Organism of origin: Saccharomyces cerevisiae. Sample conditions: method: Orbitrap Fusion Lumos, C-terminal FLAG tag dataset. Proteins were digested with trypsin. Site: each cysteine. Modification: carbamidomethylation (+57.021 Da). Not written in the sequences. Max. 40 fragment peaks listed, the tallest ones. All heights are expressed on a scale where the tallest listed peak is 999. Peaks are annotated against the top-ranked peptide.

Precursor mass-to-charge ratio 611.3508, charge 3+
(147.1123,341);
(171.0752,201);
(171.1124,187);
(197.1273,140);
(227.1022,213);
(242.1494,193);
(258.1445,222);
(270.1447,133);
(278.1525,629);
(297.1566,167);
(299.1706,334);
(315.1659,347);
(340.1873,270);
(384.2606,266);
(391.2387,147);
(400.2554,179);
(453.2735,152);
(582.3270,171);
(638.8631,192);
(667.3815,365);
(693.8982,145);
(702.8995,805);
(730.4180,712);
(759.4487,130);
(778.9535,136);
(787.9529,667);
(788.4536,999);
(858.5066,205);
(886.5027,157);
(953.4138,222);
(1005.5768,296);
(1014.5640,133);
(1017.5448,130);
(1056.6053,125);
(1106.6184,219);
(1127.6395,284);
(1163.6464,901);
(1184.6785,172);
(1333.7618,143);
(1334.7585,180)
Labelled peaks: 147.11 [y1]; 278.15 [y2]; 391.24 [y3]; 730.42 [y6]; 858.51 [y7]; 1005.58 [y8]; 1106.62 [y9]; 1163.65 [y10]; 582.33 [y10²⁺]; 638.86 [y11²⁺]; 1333.76 [y12]; 667.38 [y12²⁺]; 702.90 [y13²⁺]; 759.45 [y14²⁺]; 787.95 [y15²⁺]; 258.14 [b3]; 315.17 [b4]; 693.90 [y13-H2O²⁺]; 778.95 [y15-H2O²⁺]; 297.16 [b4-H2O]; 171.11 [internal-GI]; 227.10 [internal-PE]; 242.15 [internal-GIA]; 299.17 [internal-GIAG]; 340.19 [internal-PEL]; 453.27 [internal-PELI]; 788.45 [y15²⁺ isotope]; 1334.76 [y12 isotope]
Peptide: SGIGIAGIGTFKPELIMK
Estimated confidence: very strong, 99%
Mods: none; Monoisotopic mass: 1831.0277 Da; Mass error: +1.5 ppm; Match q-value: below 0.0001